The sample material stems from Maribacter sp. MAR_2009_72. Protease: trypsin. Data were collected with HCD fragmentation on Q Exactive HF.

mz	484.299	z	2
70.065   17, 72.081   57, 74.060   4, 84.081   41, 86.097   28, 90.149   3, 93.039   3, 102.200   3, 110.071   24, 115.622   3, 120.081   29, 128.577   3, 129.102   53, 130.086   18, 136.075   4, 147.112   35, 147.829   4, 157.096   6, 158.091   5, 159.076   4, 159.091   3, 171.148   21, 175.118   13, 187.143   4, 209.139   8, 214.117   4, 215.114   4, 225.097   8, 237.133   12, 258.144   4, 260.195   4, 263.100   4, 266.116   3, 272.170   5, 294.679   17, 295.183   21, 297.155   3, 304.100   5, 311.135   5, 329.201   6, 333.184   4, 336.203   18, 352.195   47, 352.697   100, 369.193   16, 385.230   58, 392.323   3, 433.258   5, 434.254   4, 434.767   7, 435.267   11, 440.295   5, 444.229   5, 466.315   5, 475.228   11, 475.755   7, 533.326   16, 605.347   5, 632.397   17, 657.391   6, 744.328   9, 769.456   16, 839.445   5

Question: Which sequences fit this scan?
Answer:
1) VVHVVSSLK - 99%

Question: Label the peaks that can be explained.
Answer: y7²⁺ at 385.23, V immonium at 72.08, y1-H2O at 129.10, K-NH3 immonium at 84.08, y1 at 147.11, L/I immonium at 86.10, H immonium at 110.07, a2 at 171.15, b3 at 336.20, y1-NH3 at 130.09, y6 at 632.40, y7 at 769.46, y5 at 533.33, b4 at 435.27, y8²⁺ at 434.77, y2 at 260.20, y4 at 434.25

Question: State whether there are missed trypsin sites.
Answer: The peptide contains none.

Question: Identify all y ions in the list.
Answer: y1, y2, y4, y5, y6, y7 and y8.

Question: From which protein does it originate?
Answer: Enoyl-[acyl-carrier protein] reductase II (SAMN05192545_0588, A0ABY0U3E5, Maribacter dokdonensis), residues 113 to 121 (other genes whose proteins hold it: 2).

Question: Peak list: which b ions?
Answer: b3 and b4.